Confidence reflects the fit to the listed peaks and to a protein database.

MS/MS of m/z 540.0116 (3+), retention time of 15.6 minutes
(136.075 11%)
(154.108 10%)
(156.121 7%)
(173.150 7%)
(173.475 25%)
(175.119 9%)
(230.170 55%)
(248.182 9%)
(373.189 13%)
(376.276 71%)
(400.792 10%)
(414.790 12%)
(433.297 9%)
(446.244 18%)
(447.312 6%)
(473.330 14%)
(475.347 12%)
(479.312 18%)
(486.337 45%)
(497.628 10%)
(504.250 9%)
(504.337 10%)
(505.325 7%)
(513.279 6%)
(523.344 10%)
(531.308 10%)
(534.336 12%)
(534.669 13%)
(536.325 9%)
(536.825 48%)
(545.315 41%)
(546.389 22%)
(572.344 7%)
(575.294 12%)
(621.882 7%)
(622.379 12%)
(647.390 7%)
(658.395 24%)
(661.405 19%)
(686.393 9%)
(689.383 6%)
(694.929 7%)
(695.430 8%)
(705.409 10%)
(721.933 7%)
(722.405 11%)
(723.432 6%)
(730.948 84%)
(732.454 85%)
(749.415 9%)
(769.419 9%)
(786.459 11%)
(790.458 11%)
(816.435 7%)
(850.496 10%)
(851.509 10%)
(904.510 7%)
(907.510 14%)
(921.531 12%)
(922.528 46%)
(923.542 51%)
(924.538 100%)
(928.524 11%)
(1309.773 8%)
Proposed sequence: [TMT6plex]-K[TMT6plex]QLEDAVK[TMT6plex] [almost certain, 98%]
Molecular formula: C64[13C]12H131N14[15N]3O20
Calculated monoisotopic mass: 1617.0070 Da
Cleavages seen: 5 of 7
Protein match: Uncharacterized protein (CHLRE_17g722350v5, A8J6H1)
Position in protein: 209-216
Taxon: Chlamydomonas reinhardtii
Observed mass: 1617.013 Da
Order taken from the database: K1-L3
Interpreted peaks:
(136.075 11%) <?>
(154.108 10%) <?>
(156.121 7%) <?>
(173.150 7%) <?>
(173.475 25%) <?>
(175.119 9%) <?>
(230.170 55%) <intact tag>
(248.182 9%) <?>
(373.189 13%) <?>
(376.276 71%) <y1>
(400.792 10%) <?>
(414.790 12%) <b3 2+>
(433.297 9%) <?>
(446.244 18%) <?>
(447.312 6%) <?>
(473.330 14%) <?>
(475.347 12%) <y2>
(479.312 18%) <b4 2+>
(486.337 45%) <?>
(497.628 10%) <?>
(504.250 9%) <?>
(504.337 10%) <?>
(505.325 7%) <?>
(513.279 6%) <?>
(523.344 10%) <?>
(531.308 10%) <?>
(534.336 12%) <precursor-NH3 3+>
(534.669 13%) <precursor-NH3 3+ iso1>
(536.325 9%) <?>
(536.825 48%) <b5 2+>
(545.315 41%) <?>
(546.389 22%) <y3>
(572.344 7%) <b6 2+>
(575.294 12%) <?>
(621.882 7%) <b7 2+>
(622.379 12%) <?>
(647.390 7%) <?>
(658.395 24%) <?>
(661.405 19%) <y4>
(686.393 9%) <?>
(689.383 6%) <?>
(694.929 7%) <?>
(695.430 8%) <?>
(705.409 10%) <?>
(721.933 7%) <?>
(722.405 11%) <?>
(723.432 6%) <?>
(730.948 84%) <?>
(732.454 85%) <?>
(749.415 9%) <?>
(769.419 9%) <?>
(786.459 11%) <?>
(790.458 11%) <y5>
(816.435 7%) <?>
(850.496 10%) <?>
(851.509 10%) <?>
(904.510 7%) <?>
(907.510 14%) <?>
(921.531 12%) <?>
(922.528 46%) <?>
(923.542 51%) <?>
(924.538 100%) <?>
(928.524 11%) <?>
(1309.773 8%) <?>

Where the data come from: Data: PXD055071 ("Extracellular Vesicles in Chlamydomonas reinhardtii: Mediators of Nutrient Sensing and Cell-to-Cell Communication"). Origin (species): Chlamydomonas reinhardtii. Conditions of this sample: material: extracellular vesicles from culture medium. The peptides result from digestion with trypsin. Recorded with HCD fragmentation (instrument: Orbitrap Fusion).